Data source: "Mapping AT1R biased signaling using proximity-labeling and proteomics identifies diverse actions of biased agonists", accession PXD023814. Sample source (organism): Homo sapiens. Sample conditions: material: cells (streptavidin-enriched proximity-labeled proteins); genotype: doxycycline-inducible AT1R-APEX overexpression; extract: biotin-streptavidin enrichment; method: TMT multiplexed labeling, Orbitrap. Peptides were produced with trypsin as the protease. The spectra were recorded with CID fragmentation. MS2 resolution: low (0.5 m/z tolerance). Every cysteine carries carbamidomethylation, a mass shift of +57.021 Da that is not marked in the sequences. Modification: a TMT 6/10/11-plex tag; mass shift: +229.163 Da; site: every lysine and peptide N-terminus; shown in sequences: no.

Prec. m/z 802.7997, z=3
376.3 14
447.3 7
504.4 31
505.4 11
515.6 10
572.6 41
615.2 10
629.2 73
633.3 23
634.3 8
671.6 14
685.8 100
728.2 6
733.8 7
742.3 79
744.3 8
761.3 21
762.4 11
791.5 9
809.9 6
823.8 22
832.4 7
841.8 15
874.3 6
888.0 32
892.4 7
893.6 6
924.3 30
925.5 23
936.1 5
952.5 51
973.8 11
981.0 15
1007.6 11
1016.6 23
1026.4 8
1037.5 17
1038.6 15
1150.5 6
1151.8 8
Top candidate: YAITTLHNLLLYQEGAK
Match probability: 0.99
Chemical formula: C106[13C]8H182N24[15N]2O30
Calculated mass: 2405.3724 Da
Precursor mass error: +2.0 ppm
Share of listed intensity explained: 78%
Bond coverage: 11 of 16
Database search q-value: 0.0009
Protein: Junction plakoglobin (JUP, P14923)
Neutral mass: 2405.377 Da
Peptide ends: one end was not made by the enzyme
Stretches of unproven order: Y1-L6
Marked peaks: [(376.3, "y1"), (447.3, "y2"), (504.4, "y3"), (633.3, "y4"), (761.3, "y5"), (924.3, "y6"), (1037.5, "y7"), (1150.5, "y8"), (892.4, "b6"), (515.6, "b7++"), (572.6, "b8++"), (629.2, "b9++"), (685.8, "b10++"), (742.3, "b11++"), (823.8, "b12++"), (888.0, "b13++"), (952.5, "b14++"), (981.0, "b15++"), (615.2, "y4-H2O"), (744.3, "y5-NH3"), (505.4, "y3 M+1"), (634.3, "y4 M+1"), (762.4, "y5 M+1")]